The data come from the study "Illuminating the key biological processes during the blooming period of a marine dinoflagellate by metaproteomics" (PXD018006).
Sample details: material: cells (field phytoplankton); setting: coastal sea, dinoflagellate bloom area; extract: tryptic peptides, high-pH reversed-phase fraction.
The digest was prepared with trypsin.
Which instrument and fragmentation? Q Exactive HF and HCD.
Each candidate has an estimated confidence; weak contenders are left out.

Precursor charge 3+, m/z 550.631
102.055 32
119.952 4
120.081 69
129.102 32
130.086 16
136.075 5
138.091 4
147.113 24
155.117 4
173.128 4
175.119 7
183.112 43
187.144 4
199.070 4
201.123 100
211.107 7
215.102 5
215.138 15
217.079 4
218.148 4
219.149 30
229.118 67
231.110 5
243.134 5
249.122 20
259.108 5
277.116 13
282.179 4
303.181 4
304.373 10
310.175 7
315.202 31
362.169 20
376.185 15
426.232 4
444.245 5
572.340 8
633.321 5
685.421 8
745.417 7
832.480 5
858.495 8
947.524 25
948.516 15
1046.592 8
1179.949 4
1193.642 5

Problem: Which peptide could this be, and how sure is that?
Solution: EVVEFVDFLKEPAK
Est. probability: 99%
Competing matches: none close

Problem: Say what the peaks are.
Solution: {"201.123": "a2", "120.081": "Imm-F", "229.118": "b2", "102.055": "a1", "129.102": "y1-H2O", "315.202": "y3", "947.524": "y8", "147.113": "y1", "249.122": "internal EF-CO", "362.169": "internal FVD", "130.086": "y1-NH3", "376.185": "internal VEF", "277.116": "internal EF", "572.340": "y5", "685.421": "y6", "1046.592": "y9", "310.175": "b3-H2O", "211.107": "b2-H2O", "259.108": "internal EF-H2O", "832.480": "y7", "444.245": "y4", "1193.642": "y10", "215.102": "internal VD", "218.148": "y2", "426.232": "y4-H2O"}